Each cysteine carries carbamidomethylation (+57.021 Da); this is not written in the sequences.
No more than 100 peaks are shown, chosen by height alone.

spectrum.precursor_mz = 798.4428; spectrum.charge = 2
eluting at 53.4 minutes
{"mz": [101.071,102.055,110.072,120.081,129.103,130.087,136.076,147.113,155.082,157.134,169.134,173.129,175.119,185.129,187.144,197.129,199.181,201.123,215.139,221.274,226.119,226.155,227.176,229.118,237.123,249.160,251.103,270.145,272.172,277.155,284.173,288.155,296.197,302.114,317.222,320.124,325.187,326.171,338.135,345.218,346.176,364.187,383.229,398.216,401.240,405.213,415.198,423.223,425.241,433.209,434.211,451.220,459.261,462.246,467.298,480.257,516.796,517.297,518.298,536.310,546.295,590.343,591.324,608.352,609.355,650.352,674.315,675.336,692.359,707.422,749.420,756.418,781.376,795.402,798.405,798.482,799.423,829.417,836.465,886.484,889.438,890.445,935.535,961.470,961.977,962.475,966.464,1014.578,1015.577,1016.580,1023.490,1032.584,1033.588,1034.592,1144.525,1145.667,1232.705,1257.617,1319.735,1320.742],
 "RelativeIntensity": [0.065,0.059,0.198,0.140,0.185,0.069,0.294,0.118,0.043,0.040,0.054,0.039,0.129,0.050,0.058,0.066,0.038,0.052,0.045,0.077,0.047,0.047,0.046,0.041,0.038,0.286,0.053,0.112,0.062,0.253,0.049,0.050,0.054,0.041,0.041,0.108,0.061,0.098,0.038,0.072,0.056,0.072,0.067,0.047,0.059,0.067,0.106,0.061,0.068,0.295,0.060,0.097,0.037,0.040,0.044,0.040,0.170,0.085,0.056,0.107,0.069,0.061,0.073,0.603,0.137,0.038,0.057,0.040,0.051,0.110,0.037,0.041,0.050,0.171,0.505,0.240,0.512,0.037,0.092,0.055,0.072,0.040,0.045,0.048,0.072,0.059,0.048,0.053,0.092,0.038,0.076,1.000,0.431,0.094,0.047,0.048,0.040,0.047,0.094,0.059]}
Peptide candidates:
* IYSSLPVEVPLNHK, probability 0.99
Elemental formula: C74H118N18O21
Precursor mass error: -0.5 ppm
Share of listed intensity explained: 60%
Backbone bonds with an ion: 11 of 13
Precursor neutral mass: 1594.871 Da
Explained peaks: 102.06 imm E; 110.07 imm H; 129.10 y1-H2O+; 130.09 y1-NH3+; 136.08 imm Y; 147.11 y1+; 169.13 internal PV-CO; 173.13 internal SL-CO; 197.13 internal PV; 201.12 internal SL; 229.12 internal VE; 249.16 a2+; 251.10 internal YS; 270.15 internal SSL-H2O; 277.16 b2+; 284.17 y2+; 288.16 internal SSL; 320.12 internal YSS-H2O; 325.19 internal PLN; 326.17 internal PVE; 338.14 internal YSS; 346.18 b3-H2O+; 364.19 b3+; 398.22 y3+; 423.22 a4+; 425.24 internal PVEV; 433.21 b4-H2O+; 434.21 b4-H2O+ isotope; 451.22 b4+; 459.26 y8-H2O++; 462.25 internal PLNH; 516.80 y9++; 517.30 y9++ isotope; 546.30 b5-H2O+; 591.32 y5-NH3+; 608.35 y5+; 609.36 y5+ isotope; 707.42 y6+; 836.47 y7+; 935.54 y8+; 1014.58 y9-H2O+; 1032.58 y9+; 1033.59 y9+ isotope; 1034.59 y9+ 2nd isotope; 1145.67 y10+; 1232.71 y11+; 1319.74 y12+; 1320.74 y12+ isotope

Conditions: The material is from Homo sapiens. The sample: material: kidney tissue; method: LC-MS/MS, Q Exactive HF. Proteolysis: trypsin. Ions fragmented via HCD.